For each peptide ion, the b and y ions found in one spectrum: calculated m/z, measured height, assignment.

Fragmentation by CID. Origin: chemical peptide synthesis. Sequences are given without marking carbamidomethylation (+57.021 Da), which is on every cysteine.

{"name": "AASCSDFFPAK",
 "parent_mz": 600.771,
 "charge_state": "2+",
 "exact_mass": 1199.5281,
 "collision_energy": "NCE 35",
 "mz_values": [218.150, 230.114, 305.173, 315.203, 390.144, 406.203, 462.271, 477.176, 486.218, 529.734, 565.253, 592.203, 609.340, 724.366, 739.272, 811.398, 886.340, 971.429, 983.393, 1054.430, 1058.461, 1129.498],
 "intensity_values": [0.02, 0.03, 0.01, 0.42, 0.02, 0.01, 0.18, 0.02, 0.07, 0.91, 0.07, 1.00, 0.07, 0.09, 0.09, 0.28, 0.32, 0.11, 0.02, 0.05, 0.18, 0.01],
 "label": ["y2", "b3", "y5^2", "y3", "b4", "y7^2", "y4", "b5", "y8^2", "y9^2", "y10^2", "b6", "y5", "y6", "b7", "y7", "b8", "y8", "b9", "b10", "y9", "y10"]}

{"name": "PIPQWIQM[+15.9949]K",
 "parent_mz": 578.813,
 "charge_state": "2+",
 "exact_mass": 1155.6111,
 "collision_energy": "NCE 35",
 "mz_values": [211.144, 268.149, 294.148, 308.197, 361.189, 422.207, 436.255, 473.744, 530.286, 535.291, 622.335, 721.370, 735.419, 849.429, 863.477, 946.482, 1010.513, 1059.566],
 "intensity_values": [0.06, 0.01, 0.01, 0.01, 0.01, 0.01, 0.01, 1.00, 0.02, 0.02, 0.01, 0.03, 0.01, 0.01, 0.01, 0.44, 0.01, 0.01],
 "label": ["b2", "y4^2", "y2", "b3", "y5^2", "y3", "b4", "y7^2", "y8^2", "y4", "b5", "y5", "b6", "y6", "b7", "y7", "b8", "y8"]}

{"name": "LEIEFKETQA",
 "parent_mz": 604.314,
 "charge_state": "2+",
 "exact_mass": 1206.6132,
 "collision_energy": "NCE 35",
 "mz_values": [218.114, 243.134, 288.653, 319.161, 356.218, 362.187, 445.237, 448.204, 483.251, 485.261, 547.772, 559.790, 576.299, 632.329, 723.367, 760.424, 852.410, 889.467, 965.494, 990.514, 1094.536, 1118.573],
 "intensity_values": [0.04, 0.52, 0.01, 0.03, 0.18, 0.01, 0.01, 0.02, 0.30, 0.23, 0.01, 1.00, 0.21, 0.17, 0.42, 0.03, 0.43, 0.08, 0.63, 0.18, 0.04, 0.01],
 "label": ["y2", "b2", "y5^2", "y3", "b3", "y6^2", "b7^2", "y4", "y8^2", "b4", "y9^2", "b9^2", "y5", "b5", "y6", "b6", "y7", "b7", "y8", "b8", "y9", "b9"]}

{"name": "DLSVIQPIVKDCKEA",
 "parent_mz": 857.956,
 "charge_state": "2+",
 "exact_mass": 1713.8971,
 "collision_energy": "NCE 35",
 "mz_values": [316.150, 347.193, 415.219, 425.210, 507.223, 528.303, 530.279, 547.334, 594.308, 622.250, 650.850, 656.361, 684.863, 700.384, 743.900, 748.911, 750.345, 753.414, 800.442, 813.432, 849.413, 866.498, 962.498, 965.567, 1059.550, 1093.662, 1187.609, 1208.688, 1300.693, 1368.719, 1399.761, 1486.793, 1496.814],
 "intensity_values": [0.04, 0.02, 0.11, 0.02, 0.13, 0.12, 0.03, 0.01, 0.01, 0.07, 0.09, 0.07, 0.02, 0.08, 0.16, 0.04, 0.24, 0.02, 0.18, 0.62, 0.17, 0.02, 0.03, 0.07, 1.00, 0.01, 0.13, 0.22, 0.17, 0.05, 0.01, 0.01, 0.02],
 "label": ["b3", "y3", "b4", "y7^2", "y4", "b5", "y9^2", "b10^2", "y10^2", "y5", "y11^2", "b6", "b12^2", "y12^2", "y13^2", "b13^2", "y6", "b7", "y14^2", "b14^2", "y7", "b8", "y8", "b9", "y9", "b10", "y10", "b11", "y11", "b12", "y12", "y13", "b13"]}